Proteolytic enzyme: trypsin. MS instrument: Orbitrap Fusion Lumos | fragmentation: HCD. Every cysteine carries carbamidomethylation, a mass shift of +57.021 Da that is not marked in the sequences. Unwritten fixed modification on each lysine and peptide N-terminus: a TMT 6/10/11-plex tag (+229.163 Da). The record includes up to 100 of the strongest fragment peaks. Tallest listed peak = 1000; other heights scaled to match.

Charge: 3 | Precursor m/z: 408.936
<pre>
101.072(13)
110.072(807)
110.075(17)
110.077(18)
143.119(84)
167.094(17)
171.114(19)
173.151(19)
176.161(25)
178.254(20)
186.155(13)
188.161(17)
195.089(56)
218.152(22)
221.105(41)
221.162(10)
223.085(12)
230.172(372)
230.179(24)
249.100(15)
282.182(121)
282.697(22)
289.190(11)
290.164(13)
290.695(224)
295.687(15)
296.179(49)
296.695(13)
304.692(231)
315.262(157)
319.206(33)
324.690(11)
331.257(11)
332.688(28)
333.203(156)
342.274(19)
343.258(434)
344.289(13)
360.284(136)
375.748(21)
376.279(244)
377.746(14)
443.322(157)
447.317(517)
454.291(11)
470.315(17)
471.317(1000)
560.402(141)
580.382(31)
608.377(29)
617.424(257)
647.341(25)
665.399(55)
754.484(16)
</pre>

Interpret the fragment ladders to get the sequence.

The precursor, m/z 408.936 with charge state 3+, has neutral mass 1223.786 Da.

y-ion series, C-terminus onward, starting at 19.018 (water plus a proton):
y1 376.279: +357.261 = K(+229.16)
y2 447.317: +71.038 = A
y3 560.402: +113.085 = L/I
y4 617.424: +57.022 = G
y5 754.484: +137.060 = H
Last y ion to whole peptide (MH+): 470.31 = a mass that would fit L/I + Q, after taking off the terminal +229.16

Stepping through the b ions from the N-terminus, beginning from a proton (1.007):
b1 343.258: +342.251 = L/I with the terminal +229.16
b2 471.317: +128.059 = Q
b3 608.377: +137.060 = H
b4 665.399: +57.022 = G
What remains between the final b ion and the whole peptide (MH+, less water)? 541.38 = an unresolved gap

LQHGLAK matches; calculated mass 1223.776 Da. The steps do not tell L from I, so the letters chosen there are not shown by the ladders.

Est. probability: 99%
Explained peaks:
mz,ion
376.28,y1
447.32,y2
560.40,y3
617.42,y4
754.48,y5
377.75,y5(2+)
343.26,b1
471.32,b2
608.38,b3
304.69,b3(2+)
665.40,b4
333.20,b4(2+)
454.29,b2-NH3
295.69,b3-H2O(2+)
296.18,b3-NH3(2+)
324.69,b4-NH3(2+)
315.26,a1
443.32,a2
580.38,a3
143.12,int. GL-CO
167.09,int. HG-CO
171.11,int. GL
195.09,int. HG
101.07,immonium Q
110.07,immonium H
230.17,tag ion